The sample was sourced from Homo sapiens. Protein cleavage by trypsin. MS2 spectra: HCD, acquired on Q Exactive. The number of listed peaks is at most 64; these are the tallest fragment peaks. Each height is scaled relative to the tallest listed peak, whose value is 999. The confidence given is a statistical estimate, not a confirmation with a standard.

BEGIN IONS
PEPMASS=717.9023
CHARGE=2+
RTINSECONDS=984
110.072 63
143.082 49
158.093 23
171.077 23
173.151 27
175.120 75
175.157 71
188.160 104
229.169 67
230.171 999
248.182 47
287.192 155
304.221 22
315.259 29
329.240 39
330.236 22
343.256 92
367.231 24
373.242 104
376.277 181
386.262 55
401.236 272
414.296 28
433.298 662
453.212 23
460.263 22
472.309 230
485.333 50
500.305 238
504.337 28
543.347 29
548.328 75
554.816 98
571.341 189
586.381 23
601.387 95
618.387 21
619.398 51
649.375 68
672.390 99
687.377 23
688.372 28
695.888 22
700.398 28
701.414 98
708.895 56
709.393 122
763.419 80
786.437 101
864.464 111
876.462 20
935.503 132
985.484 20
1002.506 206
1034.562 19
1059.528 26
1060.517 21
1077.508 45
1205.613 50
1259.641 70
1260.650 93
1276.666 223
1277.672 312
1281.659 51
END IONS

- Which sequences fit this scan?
    [TMT6plex]-GNVATNTDGK[TMT6plex]	99%

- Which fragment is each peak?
  230.171	cleaved tag
287.192	b1
373.242	a2
376.277	y1
401.236	b2
433.298	y2
472.309	a3
500.305	b3
543.347	a4
548.328	y3
571.341	b4
649.375	y4
672.390	b5
708.895	prec-H2O^2+
709.393	prec-NH3^2+
763.419	y5
786.437	b6
864.464	y6
935.503	y7
985.484	b8-NH3
1002.506	b8
1034.562	y8
1059.528	b9

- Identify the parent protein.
  Fibrinogen beta chain (FGB, P02675), residues 304 to 313.